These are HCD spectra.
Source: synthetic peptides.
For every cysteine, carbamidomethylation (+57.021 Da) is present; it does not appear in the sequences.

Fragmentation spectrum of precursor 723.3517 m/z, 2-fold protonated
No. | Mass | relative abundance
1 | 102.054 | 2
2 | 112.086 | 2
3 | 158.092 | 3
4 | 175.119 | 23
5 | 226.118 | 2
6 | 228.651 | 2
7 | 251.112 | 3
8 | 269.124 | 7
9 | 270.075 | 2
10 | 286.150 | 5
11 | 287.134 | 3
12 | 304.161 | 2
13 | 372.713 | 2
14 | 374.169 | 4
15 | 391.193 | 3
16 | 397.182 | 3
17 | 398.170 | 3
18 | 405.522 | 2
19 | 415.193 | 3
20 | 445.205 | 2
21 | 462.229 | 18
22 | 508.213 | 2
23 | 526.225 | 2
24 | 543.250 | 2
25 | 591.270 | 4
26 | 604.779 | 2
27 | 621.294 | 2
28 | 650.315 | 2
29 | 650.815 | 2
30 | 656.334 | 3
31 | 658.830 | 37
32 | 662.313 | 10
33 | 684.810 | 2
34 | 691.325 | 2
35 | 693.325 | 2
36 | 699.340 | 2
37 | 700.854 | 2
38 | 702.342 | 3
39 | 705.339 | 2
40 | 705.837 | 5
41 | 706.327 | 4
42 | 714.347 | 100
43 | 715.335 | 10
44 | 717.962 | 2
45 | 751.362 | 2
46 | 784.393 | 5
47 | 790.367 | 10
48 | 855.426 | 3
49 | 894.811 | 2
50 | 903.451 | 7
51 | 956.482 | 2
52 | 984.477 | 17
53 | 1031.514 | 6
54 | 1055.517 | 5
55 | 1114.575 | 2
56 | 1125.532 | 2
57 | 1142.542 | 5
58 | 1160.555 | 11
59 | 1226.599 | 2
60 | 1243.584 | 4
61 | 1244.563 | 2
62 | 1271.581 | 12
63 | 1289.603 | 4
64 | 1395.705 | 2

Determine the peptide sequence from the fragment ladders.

A neutral mass of 1444.689 Da follows from the precursor at m/z 723.3517 with charge 2+.

From a start of water plus a proton (19.018), the y ions read from the C-terminal end:
y1 175.119: +156.101 = R
y2 304.161: +129.042 = E
y3 391.193: +87.032 = S
y4 462.229: +71.036 = A
y5 591.270: +129.041 = E
y6 662.313: +71.043 = A
y7 790.367: +128.054 = Q
y8 903.451: +113.084 = L/I
y9 1031.514: +128.063 = Q
y10 1160.555: +129.041 = E
Spacing between the final y ion and MH+: 285.14 = tentatively E + R, or V + W, order unknown

Start at 1.007 (a proton) and follow the b series from the N-terminus:
b2 286.150: +285.143 = tentatively E + R, or V + W, order unknown
b3 415.193: +129.043 = E
b4 543.250: +128.057 = Q
b5 656.334: +113.084 = L/I
b6 784.393: +128.059 = Q
b7 855.426: +71.033 = A
b8 984.477: +129.051 = E
b9 1055.517: +71.040 = A
b10 1142.542: +87.025 = S
b11 1271.581: +129.039 = E
Last b ion to whole peptide (MH+, less water): 156.10 = R

That gives (285.143 Da)EQLQAEASER; these steps do not settle the rest. Mass does not tell L from I, so L stands for either.

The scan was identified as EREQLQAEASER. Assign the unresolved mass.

285.143 Da is ER, whose residues add up to 285.144.
Peptide mass: 1444.691 Da (calculated).

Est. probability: 0.99
Ion assignments: 102.05 -> a1, 112.09 -> immonium R-NH3, 158.09 -> y1-NH3, 175.12 -> y1, 269.12 -> b2-NH3, 286.15 -> b2, 287.13 -> y2-NH3, 304.16 -> y2, 374.17 -> y3-NH3, 391.19 -> y3, 397.18 -> b3-H2O, 398.17 -> b3-NH3, 415.19 -> b3, 445.21 -> y4-NH3, 462.23 -> y4, 526.23 -> b4-NH3, 543.25 -> b4, 591.27 -> y5, 650.32 -> y11-NH3++, 650.82 -> y11-NH3++ 13C, 656.33 -> b5, 658.83 -> y11++, 662.31 -> y6, 714.35 -> precursor-H2O++, 784.39 -> b6, 790.37 -> y7, 855.43 -> b7, 903.45 -> y8, 956.48 -> a8, 984.48 -> b8, 1031.51 -> y9, 1055.52 -> b9, 1142.54 -> b10, 1160.56 -> y10, 1243.58 -> a11, 1271.58 -> b11